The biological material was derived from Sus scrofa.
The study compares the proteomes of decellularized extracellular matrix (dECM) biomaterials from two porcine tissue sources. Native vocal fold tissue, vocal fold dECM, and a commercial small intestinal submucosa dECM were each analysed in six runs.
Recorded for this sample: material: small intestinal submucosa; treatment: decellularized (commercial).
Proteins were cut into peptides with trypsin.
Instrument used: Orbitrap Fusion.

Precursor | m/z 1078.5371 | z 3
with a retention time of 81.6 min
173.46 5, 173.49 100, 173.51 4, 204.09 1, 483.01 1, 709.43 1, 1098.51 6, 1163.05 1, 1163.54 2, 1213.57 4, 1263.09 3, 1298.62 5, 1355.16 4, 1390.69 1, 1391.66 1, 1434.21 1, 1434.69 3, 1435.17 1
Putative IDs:
  VGPLSAIAVTEPAPREEM(diox)EAEAPSLPASEPR - 0.30
  anything else - 0.70
Fragment assignments: 1098.51 = y20^2, 1163.05 = y21^2, 1213.57 = y22^2, 1263.09 = y23^2, 1298.62 = y24^2, 1355.16 = y25^2, 1390.69 = y26^2, 1434.21 = y27^2, 709.43 = b8